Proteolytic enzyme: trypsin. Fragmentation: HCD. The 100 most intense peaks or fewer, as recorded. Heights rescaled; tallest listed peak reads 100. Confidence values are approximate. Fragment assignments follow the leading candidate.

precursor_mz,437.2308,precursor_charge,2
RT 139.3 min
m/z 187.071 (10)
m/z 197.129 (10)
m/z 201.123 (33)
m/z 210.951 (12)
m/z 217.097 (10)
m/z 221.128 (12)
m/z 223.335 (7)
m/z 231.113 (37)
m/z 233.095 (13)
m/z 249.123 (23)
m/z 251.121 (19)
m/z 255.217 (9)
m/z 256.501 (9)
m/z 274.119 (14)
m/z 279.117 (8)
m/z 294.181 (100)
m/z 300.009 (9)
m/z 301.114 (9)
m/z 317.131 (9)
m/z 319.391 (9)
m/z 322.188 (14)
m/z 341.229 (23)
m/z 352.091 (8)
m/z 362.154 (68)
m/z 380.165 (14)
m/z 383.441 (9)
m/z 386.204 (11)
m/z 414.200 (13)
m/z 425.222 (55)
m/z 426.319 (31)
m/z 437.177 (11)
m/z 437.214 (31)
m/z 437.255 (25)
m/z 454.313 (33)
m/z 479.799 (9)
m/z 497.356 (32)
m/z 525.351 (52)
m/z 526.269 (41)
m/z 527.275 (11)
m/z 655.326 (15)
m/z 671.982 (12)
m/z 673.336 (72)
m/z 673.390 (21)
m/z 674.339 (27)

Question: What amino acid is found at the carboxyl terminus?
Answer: K, lysine.

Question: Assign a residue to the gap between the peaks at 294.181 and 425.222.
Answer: It works out to 131.041, which fits methionine (M) (residue mass 131.040).

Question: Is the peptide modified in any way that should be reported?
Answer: No, none.

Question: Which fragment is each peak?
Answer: 294.18 = y2 +FK; 425.22 = y3 +M; 526.27 = y4 +T; 673.34 = y5 +F; 201.12 = b2 +SI; 655.33 = y5-H2O; 362.15 = int. FTM-H2O; 380.17 = int. FTM; 527.28 = y4 M+1; 674.34 = y5 M+1

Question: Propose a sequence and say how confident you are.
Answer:
* SIFTMFK [high, 99%]

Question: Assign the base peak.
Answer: The signal at m/z 294.181 corresponds to y2, namely the last 2 residues (FK), charge 1+.